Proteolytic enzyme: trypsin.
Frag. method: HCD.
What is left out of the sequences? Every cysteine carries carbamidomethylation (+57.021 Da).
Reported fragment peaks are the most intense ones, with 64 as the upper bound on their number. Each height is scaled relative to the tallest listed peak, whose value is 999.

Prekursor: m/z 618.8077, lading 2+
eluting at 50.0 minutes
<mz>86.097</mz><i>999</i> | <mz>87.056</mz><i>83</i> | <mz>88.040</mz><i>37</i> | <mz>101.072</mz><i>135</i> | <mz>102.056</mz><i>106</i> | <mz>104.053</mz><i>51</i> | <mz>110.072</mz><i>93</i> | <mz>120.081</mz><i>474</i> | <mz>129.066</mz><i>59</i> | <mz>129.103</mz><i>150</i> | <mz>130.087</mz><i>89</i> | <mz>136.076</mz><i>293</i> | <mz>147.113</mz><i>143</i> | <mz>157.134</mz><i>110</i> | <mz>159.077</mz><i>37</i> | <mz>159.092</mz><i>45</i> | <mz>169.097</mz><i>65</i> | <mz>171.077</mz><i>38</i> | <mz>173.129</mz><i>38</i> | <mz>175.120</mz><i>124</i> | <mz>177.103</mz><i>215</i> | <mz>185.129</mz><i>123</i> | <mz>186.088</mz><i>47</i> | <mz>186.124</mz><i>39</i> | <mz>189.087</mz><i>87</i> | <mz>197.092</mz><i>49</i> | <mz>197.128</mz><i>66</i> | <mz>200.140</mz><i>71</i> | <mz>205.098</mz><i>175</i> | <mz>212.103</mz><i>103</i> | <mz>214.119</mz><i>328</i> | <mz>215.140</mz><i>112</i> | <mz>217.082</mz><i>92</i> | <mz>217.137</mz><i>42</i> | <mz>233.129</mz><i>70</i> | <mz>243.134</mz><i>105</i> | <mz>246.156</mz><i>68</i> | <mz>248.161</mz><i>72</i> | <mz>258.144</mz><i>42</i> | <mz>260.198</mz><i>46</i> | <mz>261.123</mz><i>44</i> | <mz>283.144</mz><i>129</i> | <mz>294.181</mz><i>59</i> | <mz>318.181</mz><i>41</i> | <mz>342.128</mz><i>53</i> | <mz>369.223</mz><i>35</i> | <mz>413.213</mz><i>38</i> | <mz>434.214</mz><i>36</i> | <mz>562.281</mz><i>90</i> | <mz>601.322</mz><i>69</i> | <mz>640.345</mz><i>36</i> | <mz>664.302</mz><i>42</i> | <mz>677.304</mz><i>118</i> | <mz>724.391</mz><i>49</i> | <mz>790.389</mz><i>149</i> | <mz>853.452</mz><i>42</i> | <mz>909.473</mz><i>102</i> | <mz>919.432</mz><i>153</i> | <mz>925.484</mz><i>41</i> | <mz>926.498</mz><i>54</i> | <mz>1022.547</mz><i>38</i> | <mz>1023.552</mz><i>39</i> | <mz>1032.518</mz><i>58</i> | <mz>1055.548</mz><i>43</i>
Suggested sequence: GFLELDQQMR (99%)
Molecular formula: C53H85N15O17S
Precursor mass error: +3.2 ppm
Share of listed intensity explained: 48%
Order taken from the database: G1-F2, Q8-M9
Interpreted peaks:
<mz>86.097</mz><i>999</i> "L/I immonium" | <mz>87.056</mz><i>83</i> "n/a" | <mz>88.040</mz><i>37</i> "D immonium" | <mz>101.072</mz><i>135</i> "Q immonium" | <mz>102.056</mz><i>106</i> "E immonium" | <mz>104.053</mz><i>51</i> "M immonium" | <mz>110.072</mz><i>93</i> "n/a" | <mz>120.081</mz><i>474</i> "F immonium" | <mz>129.066</mz><i>59</i> "n/a" | <mz>129.103</mz><i>150</i> "n/a" | <mz>130.087</mz><i>89</i> "n/a" | <mz>136.076</mz><i>293</i> "n/a" | <mz>147.113</mz><i>143</i> "n/a" | <mz>157.134</mz><i>110</i> "n/a" | <mz>159.077</mz><i>37</i> "n/a" | <mz>159.092</mz><i>45</i> "n/a" | <mz>169.097</mz><i>65</i> "n/a" | <mz>171.077</mz><i>38</i> "n/a" | <mz>173.129</mz><i>38</i> "n/a" | <mz>175.120</mz><i>124</i> "y1" | <mz>177.103</mz><i>215</i> "a2" | <mz>185.129</mz><i>123</i> "n/a" | <mz>186.088</mz><i>47</i> "n/a" | <mz>186.124</mz><i>39</i> "n/a" | <mz>189.087</mz><i>87</i> "n/a" | <mz>197.092</mz><i>49</i> "n/a" | <mz>197.128</mz><i>66</i> "n/a" | <mz>200.140</mz><i>71</i> "n/a" | <mz>205.098</mz><i>175</i> "b2" | <mz>212.103</mz><i>103</i> "n/a" | <mz>214.119</mz><i>328</i> "n/a" | <mz>215.140</mz><i>112</i> "LE-CO internal" | <mz>217.082</mz><i>92</i> "n/a" | <mz>217.137</mz><i>42</i> "n/a" | <mz>233.129</mz><i>70</i> "n/a" | <mz>243.134</mz><i>105</i> "LE internal" | <mz>246.156</mz><i>68</i> "n/a" | <mz>248.161</mz><i>72</i> "n/a" | <mz>258.144</mz><i>42</i> "n/a" | <mz>260.198</mz><i>46</i> "n/a" | <mz>261.123</mz><i>44</i> "n/a" | <mz>283.144</mz><i>129</i> "n/a" | <mz>294.181</mz><i>59</i> "n/a" | <mz>318.181</mz><i>41</i> "b3" | <mz>342.128</mz><i>53</i> "n/a" | <mz>369.223</mz><i>35</i> "n/a" | <mz>413.213</mz><i>38</i> "n/a" | <mz>434.214</mz><i>36</i> "y3" | <mz>562.281</mz><i>90</i> "y4" | <mz>601.322</mz><i>69</i> "n/a" | <mz>640.345</mz><i>36</i> "n/a" | <mz>664.302</mz><i>42</i> "n/a" | <mz>677.304</mz><i>118</i> "y5" | <mz>724.391</mz><i>49</i> "n/a" | <mz>790.389</mz><i>149</i> "y6" | <mz>853.452</mz><i>42</i> "n/a" | <mz>909.473</mz><i>102</i> "n/a" | <mz>919.432</mz><i>153</i> "y7" | <mz>925.484</mz><i>41</i> "n/a" | <mz>926.498</mz><i>54</i> "n/a" | <mz>1022.547</mz><i>38</i> "n/a" | <mz>1023.552</mz><i>39</i> "n/a" | <mz>1032.518</mz><i>58</i> "y8" | <mz>1055.548</mz><i>43</i> "n/a"